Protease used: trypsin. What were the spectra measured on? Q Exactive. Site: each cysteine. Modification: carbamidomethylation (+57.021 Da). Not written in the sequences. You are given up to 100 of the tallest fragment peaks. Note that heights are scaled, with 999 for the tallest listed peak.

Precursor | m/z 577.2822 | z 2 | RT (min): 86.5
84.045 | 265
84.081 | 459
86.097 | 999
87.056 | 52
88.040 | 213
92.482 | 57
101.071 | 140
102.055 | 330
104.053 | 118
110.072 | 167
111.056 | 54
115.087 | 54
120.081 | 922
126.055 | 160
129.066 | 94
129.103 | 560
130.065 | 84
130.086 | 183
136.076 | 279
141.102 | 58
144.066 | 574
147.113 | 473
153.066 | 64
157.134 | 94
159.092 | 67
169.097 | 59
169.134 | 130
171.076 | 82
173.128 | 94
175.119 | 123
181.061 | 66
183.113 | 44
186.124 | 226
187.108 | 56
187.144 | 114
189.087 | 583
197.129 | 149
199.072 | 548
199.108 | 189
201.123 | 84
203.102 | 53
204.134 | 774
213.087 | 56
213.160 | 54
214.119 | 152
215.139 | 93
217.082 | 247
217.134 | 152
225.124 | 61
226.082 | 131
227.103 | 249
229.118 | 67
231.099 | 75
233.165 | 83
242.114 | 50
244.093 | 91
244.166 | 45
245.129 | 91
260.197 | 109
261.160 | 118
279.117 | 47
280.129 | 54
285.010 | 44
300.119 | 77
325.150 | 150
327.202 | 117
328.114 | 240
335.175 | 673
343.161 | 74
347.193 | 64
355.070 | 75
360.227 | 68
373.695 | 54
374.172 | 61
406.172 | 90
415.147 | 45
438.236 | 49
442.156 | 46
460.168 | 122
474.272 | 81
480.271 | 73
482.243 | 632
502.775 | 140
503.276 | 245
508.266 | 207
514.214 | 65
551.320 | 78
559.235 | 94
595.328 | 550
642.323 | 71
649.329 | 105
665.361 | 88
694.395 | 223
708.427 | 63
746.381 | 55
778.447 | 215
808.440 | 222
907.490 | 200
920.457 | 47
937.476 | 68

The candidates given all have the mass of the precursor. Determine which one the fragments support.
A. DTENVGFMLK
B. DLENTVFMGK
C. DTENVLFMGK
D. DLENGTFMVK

Option C: DTENVLFMGK.

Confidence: near certain, 99%
Peak identities: 147.113: y1, 204.134: y2, 335.175: y3, 482.243: y4, 595.328: y5, 694.395: y6, 808.440: y7, 937.476: y8, 217.082: b2, 460.168: b4, 559.235: b5, 129.103: y1-18, 130.086: y1-17, 186.124: y2-18, 187.108: y2-17, 920.457: y8-17, 199.072: b2-18, 328.114: b3-18, 442.156: b4-18, 88.040: a1, 189.087: a2, 203.102: internal-TE-28, 213.087: internal-TE-18, 213.160: internal-VL, 214.119: internal-NV, 226.082: internal-EN-18, 231.099: internal-TE, 233.165: internal-LF-28, 244.093: internal-EN, 261.160: internal-LF, 279.117: internal-FM, 325.150: internal-ENV-18, 327.202: internal-NVL, 343.161: internal-ENV, 360.227: internal-VLF, 474.272: internal-NVLF, 84.045: E-18 immonium, 84.081: K-17 immonium, 86.097: L/I immonium, 87.056: N immonium, 102.055: E immonium, 104.053: M immonium, 120.081: F immonium